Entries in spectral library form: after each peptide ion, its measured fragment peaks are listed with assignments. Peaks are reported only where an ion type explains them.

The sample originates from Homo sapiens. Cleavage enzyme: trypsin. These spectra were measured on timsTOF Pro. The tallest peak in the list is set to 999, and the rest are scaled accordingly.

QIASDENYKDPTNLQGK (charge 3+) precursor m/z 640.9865
x 296.163 rel 59 ann b3-NH3
x 315.170 rel 71 ann y3-NH3
x 379.217 rel 101 ann y7++
x 382.209 rel 55 ann b4-H2O
x 427.723 rel 54 ann y8-H2O++
x 445.279 rel 126 ann y4
x 497.237 rel 148 ann b5-H2O
x 559.320 rel 204 ann y5
x 573.758 rel 247 ann b10-H2O++
x 582.310 rel 53 ann y10++
x 626.280 rel 52 ann b6-H2O
x 634.979 rel 560 ann p-H2O+++
x 635.313 rel 999 ann p-NH3+++
x 639.335 rel 137 ann y11++
x 660.367 rel 152 ann y6
x 694.851 rel 109 ann y12-H2O++
x 695.342 rel 72 ann y12-NH3++
x 703.849 rel 181 ann y12++
x 729.827 rel 109 ann b13-H2O++
x 740.320 rel 125 ann b7-H2O
x 740.392 rel 148 ann y7-NH3
x 757.421 rel 785 ann y7
x 761.367 rel 121 ann y13++
x 761.867 rel 156 ann y13++ M+1
x 795.871 rel 77 ann y14-H2O++
x 804.881 rel 547 ann y14++
x 831.400 rel 52 ann y15-H2O++
x 831.883 rel 116 ann y15-NH3++
x 840.395 rel 586 ann y15++
x 872.446 rel 516 ann y8
x 903.386 rel 171 ann b8-H2O
x 1000.544 rel 215 ann y9
Confidence in the match: 99%

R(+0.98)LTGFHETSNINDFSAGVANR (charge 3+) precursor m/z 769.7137
x 243.183 rel 31 ann a2
x 254.154 rel 40 ann b2-NH3
x 271.178 rel 34 ann b2
x 289.161 rel 47 ann y2
x 355.198 rel 41 ann b3-NH3
x 360.200 rel 142 ann y3
x 411.220 rel 32 ann y8++
x 459.269 rel 90 ann y4
x 516.290 rel 534 ann y5
x 525.752 rel 32 ann y10++
x 563.773 rel 54 ann b10-H2O++
x 564.261 rel 43 ann b10-NH3++
x 572.775 rel 133 ann b10++
x 587.328 rel 621 ann y6
x 620.802 rel 117 ann b11-NH3++
x 629.313 rel 104 ann b11++
x 629.817 rel 104 ann b11++ M+1
x 657.335 rel 33 ann y7-NH3
x 674.359 rel 999 ann y7
x 677.825 rel 53 ann b12-NH3++
x 686.330 rel 38 ann b12++
x 735.339 rel 127 ann b13-NH3++
x 735.840 rel 173 ann b13-NH3++ M+1
x 743.850 rel 149 ann b13++
x 817.380 rel 33 ann b14++
x 821.428 rel 337 ann y8
x 825.385 rel 36 ann b7-NH3
x 851.900 rel 44 ann b15-H2O++
x 852.383 rel 47 ann b15-NH3++
x 918.438 rel 35 ann y9-H2O
x 936.453 rel 289 ann y9
x 1018.982 rel 48 ann y19++
x 1019.486 rel 82 ann y19++ M+1
x 1033.473 rel 65 ann y10-NH3
x 1050.495 rel 303 ann y10
x 1127.509 rel 143 ann b10-NH3
x 1144.539 rel 86 ann b10
x 1240.593 rel 62 ann b11-NH3
x 1257.611 rel 39 ann b11
Confidence in the match: 90%

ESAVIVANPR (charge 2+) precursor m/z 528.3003
x 255.146 rel 58 ann y2-NH3
x 258.147 rel 23 ann internal SAV
x 270.107 rel 47 ann b3-H2O
x 272.172 rel 15 ann y2
x 285.157 rel 19 ann internal VAN
x 288.121 rel 76 ann b3
x 359.193 rel 18 ann a4
x 369.189 rel 110 ann y3-NH3
x 386.215 rel 58 ann y3
x 387.191 rel 65 ann b4
x 440.221 rel 16 ann y4-NH3
x 457.254 rel 278 ann y4
x 482.261 rel 50 ann b5-H2O
x 500.276 rel 29 ann b5
x 539.293 rel 20 ann y5-NH3
x 556.320 rel 711 ann y5
x 669.402 rel 999 ann y6
x 768.474 rel 298 ann y7
x 839.510 rel 156 ann y8
x 926.545 rel 28 ann y9
Confidence in the match: 99%